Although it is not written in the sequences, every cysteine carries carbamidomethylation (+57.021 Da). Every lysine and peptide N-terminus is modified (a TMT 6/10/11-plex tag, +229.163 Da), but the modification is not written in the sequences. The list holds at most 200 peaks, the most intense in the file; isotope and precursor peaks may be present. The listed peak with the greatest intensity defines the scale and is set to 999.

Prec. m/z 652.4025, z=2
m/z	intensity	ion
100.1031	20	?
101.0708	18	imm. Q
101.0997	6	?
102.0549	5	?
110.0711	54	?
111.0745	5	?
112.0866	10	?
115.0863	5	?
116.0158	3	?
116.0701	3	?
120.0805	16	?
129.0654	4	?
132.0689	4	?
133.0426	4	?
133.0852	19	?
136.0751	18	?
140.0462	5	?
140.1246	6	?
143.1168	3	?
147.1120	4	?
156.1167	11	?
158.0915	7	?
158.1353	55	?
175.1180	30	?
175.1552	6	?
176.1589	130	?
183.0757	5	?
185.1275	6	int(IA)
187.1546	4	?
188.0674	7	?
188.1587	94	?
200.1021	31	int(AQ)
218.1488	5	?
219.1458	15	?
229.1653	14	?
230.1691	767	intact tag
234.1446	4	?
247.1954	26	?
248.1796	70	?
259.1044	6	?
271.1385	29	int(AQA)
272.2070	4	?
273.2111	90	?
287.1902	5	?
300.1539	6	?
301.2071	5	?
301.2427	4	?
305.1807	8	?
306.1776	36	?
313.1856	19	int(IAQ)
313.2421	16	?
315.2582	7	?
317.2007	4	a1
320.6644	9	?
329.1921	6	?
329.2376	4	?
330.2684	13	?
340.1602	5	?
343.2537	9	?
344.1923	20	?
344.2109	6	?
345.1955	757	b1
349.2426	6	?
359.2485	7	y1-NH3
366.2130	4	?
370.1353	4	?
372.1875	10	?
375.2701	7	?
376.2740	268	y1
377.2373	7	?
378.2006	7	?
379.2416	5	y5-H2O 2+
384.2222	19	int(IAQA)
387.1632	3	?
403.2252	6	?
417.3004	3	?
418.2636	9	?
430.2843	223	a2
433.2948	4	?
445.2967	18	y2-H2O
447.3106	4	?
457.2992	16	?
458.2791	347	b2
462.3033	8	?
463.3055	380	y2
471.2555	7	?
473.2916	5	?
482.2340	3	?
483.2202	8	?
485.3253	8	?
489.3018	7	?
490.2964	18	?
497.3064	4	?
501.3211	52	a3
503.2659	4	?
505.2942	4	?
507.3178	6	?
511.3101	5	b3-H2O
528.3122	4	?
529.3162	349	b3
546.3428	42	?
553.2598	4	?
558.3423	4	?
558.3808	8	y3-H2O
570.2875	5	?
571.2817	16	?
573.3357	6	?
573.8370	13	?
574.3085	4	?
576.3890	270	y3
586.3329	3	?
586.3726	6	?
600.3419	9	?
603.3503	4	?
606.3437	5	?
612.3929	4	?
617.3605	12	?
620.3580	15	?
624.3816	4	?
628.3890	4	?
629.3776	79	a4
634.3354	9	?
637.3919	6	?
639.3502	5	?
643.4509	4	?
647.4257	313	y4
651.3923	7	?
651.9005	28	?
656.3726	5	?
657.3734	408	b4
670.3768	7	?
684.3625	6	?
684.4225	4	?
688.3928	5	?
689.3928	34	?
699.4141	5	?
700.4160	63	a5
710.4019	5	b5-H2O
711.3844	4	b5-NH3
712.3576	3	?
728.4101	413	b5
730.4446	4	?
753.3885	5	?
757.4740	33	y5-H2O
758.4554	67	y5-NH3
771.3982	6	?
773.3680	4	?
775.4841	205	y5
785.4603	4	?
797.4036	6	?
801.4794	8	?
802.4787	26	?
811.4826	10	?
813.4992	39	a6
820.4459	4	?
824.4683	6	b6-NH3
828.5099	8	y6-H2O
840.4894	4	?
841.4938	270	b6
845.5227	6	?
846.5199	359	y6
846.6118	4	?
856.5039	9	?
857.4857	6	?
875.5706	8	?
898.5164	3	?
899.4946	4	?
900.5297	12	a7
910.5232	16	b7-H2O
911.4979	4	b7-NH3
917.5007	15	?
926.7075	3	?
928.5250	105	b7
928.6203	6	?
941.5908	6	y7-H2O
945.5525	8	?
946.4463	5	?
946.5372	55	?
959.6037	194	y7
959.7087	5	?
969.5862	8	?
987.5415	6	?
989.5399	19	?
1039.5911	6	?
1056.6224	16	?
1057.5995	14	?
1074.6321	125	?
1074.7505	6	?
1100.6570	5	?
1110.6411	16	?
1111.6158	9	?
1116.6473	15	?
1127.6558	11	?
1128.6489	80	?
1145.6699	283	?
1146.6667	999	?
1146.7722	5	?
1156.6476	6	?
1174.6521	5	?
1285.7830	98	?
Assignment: DIAQALSK, high
PTMs: only the fixed ones
Formula: C52[13C]8H104N12[15N]2O17
Calculated mass: 1302.7913 Da
Share of listed intensity explained: 65%
Bonds covered: 7 of 7
Precursor neutral mass: 1302.790 Da

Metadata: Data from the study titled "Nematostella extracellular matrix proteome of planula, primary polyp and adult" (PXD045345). The sample was sourced from Nematostella vectensis. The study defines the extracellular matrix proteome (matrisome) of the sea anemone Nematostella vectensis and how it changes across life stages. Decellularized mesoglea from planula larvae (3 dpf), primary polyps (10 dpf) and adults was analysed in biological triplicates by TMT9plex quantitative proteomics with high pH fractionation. Recorded for this sample: material: decellularized mesoglea (extracellular matrix). Enzymatic digestion was performed using trypsin. MS instrument: Q Exactive.